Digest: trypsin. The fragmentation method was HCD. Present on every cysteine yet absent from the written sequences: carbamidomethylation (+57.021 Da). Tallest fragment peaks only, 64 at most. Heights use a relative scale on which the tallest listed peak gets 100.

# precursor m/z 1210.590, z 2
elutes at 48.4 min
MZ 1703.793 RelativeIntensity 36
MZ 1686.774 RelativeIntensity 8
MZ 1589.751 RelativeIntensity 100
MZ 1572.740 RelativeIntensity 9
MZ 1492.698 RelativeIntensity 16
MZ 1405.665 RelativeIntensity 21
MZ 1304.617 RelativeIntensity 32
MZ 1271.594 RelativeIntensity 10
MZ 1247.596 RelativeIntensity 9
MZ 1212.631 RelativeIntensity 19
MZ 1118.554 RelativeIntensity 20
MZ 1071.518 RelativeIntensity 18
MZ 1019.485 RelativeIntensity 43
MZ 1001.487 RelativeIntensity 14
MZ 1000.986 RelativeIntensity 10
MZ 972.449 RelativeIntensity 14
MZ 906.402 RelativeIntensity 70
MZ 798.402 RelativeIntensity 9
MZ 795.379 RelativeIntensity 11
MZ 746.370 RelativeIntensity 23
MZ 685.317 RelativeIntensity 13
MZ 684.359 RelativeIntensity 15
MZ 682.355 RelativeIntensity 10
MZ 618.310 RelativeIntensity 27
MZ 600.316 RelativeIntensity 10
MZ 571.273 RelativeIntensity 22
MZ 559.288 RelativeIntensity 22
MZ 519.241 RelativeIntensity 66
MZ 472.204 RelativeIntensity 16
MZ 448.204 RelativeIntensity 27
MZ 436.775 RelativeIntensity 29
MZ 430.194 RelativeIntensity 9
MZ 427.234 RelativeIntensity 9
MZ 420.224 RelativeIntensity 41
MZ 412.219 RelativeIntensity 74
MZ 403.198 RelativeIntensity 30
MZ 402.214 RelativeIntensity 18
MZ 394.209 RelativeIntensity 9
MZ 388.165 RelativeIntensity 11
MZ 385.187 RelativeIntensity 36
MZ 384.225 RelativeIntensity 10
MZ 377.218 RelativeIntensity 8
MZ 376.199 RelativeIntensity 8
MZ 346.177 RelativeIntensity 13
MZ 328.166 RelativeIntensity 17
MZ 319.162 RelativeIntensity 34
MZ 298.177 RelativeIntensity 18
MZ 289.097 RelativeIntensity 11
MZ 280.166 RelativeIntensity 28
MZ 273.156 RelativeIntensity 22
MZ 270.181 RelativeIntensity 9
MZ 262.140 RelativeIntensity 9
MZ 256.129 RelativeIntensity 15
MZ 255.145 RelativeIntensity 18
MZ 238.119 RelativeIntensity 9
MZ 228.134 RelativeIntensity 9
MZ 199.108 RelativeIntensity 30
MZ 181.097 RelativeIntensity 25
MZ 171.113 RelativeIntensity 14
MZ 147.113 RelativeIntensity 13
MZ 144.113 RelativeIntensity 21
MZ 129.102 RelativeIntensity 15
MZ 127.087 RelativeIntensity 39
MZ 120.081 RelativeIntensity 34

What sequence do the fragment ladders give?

The precursor m/z of 1210.590 at charge 2+ translates to a neutral mass of 2419.165 Da.

From the C-terminus, the y series, with water plus one proton (19.018) as its origin:
y1 147.113: +128.095 = K
y2 262.140: +115.027 = D
y3 319.162: +57.022 = G
y4 448.204: +129.042 = E
y5 519.241: +71.037 = A
y6 618.310: +99.069 = V
y7 746.370: +128.060 = Q
y8 906.402: +160.032 = C(+57.02)
y9 1019.485: +113.083 = L/I
y10 1118.554: +99.069 = V
y11 1247.596: +129.042 = E
y12 1304.617: +57.021 = G
y13 1405.665: +101.048 = T
y14 1492.698: +87.033 = S
y15 1589.751: +97.053 = P
y16 1703.793: +114.042 = N
Final y -> MH+: 716.38 = a gap, left open

Here is the b series, read from the N-terminus and starting from a proton (1.007):
b 273.156: +272.149 = a gap, left open
b 420.224: +147.068 = F

b 420.224 plus y 1703.793 differs from the neutral mass plus two protons by 297.16 = a gap, left open

Combined: <gap 272.149>F<gap 297.16>NPSTGEVLCQVAEGDK. These steps give only the mass of each gap. Mass does not tell L from I, so L stands for either.

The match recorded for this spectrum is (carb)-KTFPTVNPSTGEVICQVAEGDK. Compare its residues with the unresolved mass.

272.149: (carb)-KT, 272.148 by calculation
297.16: PTV, 297.169 by calculation
Total: 2419.169 Da calculated, 2419.165 Da from the precursor.

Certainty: 95%
Fragment matches:
- 1589.751: y15
- 412.219: int. PTVN
- 906.402: y8
- 519.241: y5
- 1019.485: y9
- 420.224: b3
- 1703.793: y16
- 319.162: y3
- 120.081: F immonium
- 1304.617: y12
- 403.198: b3-NH3
- 199.108: int. PT
- 280.166: int. PTV-H2O
- 618.310: y6
- 448.204: y4
- 181.097: int. PT-H2O
- 746.370: y7
- 273.156: b2
- 571.273: int. PSTGEV
- 1405.665: y13
- 144.113: a1
- 1118.554: y10
- 255.145: b2-H2O
- 298.177: int. PTV
- 402.214: b3-H2O
- 1071.518: b20-NH3 2+
- 328.166: int. TFP-H2O
- 1492.698: y14
- 472.204: int. PSTGE
- 129.102: y1-H2O
- 256.129: b2-NH3
- 1001.487: y19 2+ iso1
- 171.113: int. VA
- 147.113: y1
- 346.177: int. TFP
- 795.379: y15 2+
- 289.097: int. CQ
- 388.165: int. CQV
- 1000.986: y19 2+
- 600.316: b5-H2O
- 228.134: int. QV
- 1247.596: y11
- 262.140: y2
- 430.194: y4-H2O
- 1686.774: y16-NH3